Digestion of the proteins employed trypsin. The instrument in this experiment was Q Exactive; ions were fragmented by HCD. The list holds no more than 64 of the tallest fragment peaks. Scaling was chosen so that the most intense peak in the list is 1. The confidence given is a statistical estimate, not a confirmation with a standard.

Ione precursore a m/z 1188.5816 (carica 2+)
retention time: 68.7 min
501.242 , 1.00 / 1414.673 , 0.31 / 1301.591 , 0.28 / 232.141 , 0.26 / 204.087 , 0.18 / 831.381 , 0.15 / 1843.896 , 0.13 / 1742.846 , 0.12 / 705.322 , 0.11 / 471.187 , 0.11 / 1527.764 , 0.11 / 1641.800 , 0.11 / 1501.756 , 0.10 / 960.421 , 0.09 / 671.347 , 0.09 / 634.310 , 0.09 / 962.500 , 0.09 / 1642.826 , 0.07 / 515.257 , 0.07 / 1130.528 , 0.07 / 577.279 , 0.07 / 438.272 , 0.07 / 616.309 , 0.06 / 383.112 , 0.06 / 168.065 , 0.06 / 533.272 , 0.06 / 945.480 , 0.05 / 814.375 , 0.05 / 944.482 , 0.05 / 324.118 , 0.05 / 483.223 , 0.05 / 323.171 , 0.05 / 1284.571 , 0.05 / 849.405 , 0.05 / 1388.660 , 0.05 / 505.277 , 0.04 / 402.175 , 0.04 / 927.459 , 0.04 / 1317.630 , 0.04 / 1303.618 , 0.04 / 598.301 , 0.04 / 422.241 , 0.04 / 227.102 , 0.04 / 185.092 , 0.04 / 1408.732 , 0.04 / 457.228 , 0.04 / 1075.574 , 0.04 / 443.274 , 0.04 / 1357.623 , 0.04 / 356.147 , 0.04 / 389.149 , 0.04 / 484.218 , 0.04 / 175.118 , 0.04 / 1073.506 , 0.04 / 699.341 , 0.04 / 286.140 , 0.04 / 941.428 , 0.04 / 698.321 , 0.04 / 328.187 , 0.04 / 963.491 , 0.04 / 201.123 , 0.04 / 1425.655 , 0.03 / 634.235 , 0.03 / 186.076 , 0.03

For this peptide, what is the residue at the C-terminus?
It is arginine (R).

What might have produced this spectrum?
TGGFGLTTNIINGGLEC[Carbamidomethyl]GIPGDGR - almost certain

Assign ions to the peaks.
501.242: y5, 1414.673: y14, 1301.591: y13, 232.141: y2, 831.381: y8, 1843.896: y18, 1742.846: y17, 1527.764: y15, 1641.800: y16, 960.421: y9, 671.347: y7, 962.500: b10, 515.257: b6-18, 1130.528: y11, 616.309: b7-18, 533.272: b6, 945.480: b10-18 isotope, 944.482: b10-18, 1284.571: y13-17, 849.405: b9, 505.277: a6, 402.175: b5-18, 1075.574: b11, 484.218: y5-17, 175.118: y1, 1073.506: y10

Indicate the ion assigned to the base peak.
Peak m/z 501.242 -> y5: the last 5 residues (PGDGR), charge 1+.

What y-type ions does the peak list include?
y1, y2, y5, y7, y8, y9, y10, y11, y13, y14, y15, y16, y17 and y18.